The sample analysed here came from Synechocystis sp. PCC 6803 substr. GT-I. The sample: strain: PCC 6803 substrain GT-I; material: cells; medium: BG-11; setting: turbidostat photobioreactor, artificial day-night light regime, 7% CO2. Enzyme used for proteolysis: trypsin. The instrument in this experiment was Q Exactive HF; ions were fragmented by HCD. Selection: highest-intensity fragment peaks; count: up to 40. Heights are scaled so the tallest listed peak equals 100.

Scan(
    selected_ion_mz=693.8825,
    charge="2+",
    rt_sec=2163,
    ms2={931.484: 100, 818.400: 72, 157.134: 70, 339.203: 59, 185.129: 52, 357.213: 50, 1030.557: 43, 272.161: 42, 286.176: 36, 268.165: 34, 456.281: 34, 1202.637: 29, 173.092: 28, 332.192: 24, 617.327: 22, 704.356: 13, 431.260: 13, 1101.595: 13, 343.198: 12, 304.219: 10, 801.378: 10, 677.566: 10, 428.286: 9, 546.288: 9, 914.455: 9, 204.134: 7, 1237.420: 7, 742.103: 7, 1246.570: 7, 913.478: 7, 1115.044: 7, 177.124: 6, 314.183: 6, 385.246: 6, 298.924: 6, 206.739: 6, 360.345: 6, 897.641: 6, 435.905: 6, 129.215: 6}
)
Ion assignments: 204.134 (y2+), 332.192 (y3+), 431.260 (y4+), 546.288 (y5+), 617.327 (y6+), 704.356 (y7+), 818.400 (y8+), 931.484 (y9+), 1030.557 (y10+), 1101.595 (y11+), 1202.637 (y12+), 185.129 (b2+), 286.176 (b3+), 357.213 (b4+), 456.281 (b5+), 314.183 (y3-H2O+), 801.378 (y8-NH3+), 913.478 (y9-H2O+), 914.455 (y9-NH3+), 268.165 (b3-H2O+), 339.203 (b4-H2O+), 157.134 (a2+), 428.286 (a5+), 173.092 (internal-TA), 272.161 (internal-TAV), 385.246 (internal-ITAV)
Sequences that fit:
1. AITAVINSADVQGK (0.99)
Modifications: none
Formula: C59H103N17O21
Precursor error: -0.7 ppm
Cleavages seen: 11 of 13
Species: Synechocystis sp.